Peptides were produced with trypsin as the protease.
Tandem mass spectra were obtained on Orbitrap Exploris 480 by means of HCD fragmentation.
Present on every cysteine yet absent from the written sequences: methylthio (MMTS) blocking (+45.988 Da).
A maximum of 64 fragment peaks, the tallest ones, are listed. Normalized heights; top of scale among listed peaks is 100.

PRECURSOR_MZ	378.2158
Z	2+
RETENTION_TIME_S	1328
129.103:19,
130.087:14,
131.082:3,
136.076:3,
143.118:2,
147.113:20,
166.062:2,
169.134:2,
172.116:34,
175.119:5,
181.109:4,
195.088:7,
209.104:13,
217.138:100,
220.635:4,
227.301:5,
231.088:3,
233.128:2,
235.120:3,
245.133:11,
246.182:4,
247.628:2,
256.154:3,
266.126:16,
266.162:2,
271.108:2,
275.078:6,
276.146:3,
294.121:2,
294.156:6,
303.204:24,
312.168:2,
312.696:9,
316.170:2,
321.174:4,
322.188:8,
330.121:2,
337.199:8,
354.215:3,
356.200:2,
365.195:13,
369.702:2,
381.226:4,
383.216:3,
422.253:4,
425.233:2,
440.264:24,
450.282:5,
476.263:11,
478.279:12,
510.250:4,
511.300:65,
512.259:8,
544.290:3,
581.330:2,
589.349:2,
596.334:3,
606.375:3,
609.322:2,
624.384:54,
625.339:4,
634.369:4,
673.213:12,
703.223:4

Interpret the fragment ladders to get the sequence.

Precursor: m/z 378.2158; charge: 2+; neutral mass: 754.417 Da.

y series, C-terminal end first, starting from the mass of water plus a proton (19.018):
y1 147.113: +128.095 = K
y2 246.182: +99.069 = V
y3 303.204: +57.022 = G
y4 440.264: +137.060 = H
y5 511.300: +71.036 = A
y6 624.384: +113.084 = L/I
From the final y ion to the whole peptide (MH+): 131.04 = M

b series from the N-terminal end, starting value H+ (1.007):
b2 245.133: +244.126 = a gap (could be F + P, or L/I + M, in either order)
b3 316.170: +71.037 = A
b5 510.250: +194.080 = a gap (could be G + H, in either order)
b6 609.322: +99.072 = V
Whole peptide (MH+, less water) minus the last b ion: 128.09 = K

Record: peptide MLAHGVK, matched; mass 754.416 Da, calculated. Caveat: nothing in these steps tells L from I.

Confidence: very strong, 99%
Ions assigned: 147.11 = y1, 246.18 = y2, 303.20 = y3, 440.26 = y4, 220.64 = y4^2, 511.30 = y5, 256.15 = y5^2, 624.38 = y6, 312.70 = y6^2, 245.13 = b2, 316.17 = b3, 510.25 = b5, 609.32 = b6, 129.10 = y1-H2O, 130.09 = y1-NH3, 422.25 = y4-H2O, 217.14 = a2, 369.70 = prec-NH3^2, 181.11 = int AH-CO, 195.09 = int HG, 209.10 = int AH, 266.13 = int AHG, 294.16 = int HGV, 322.19 = int LAH, 365.20 = int AHGV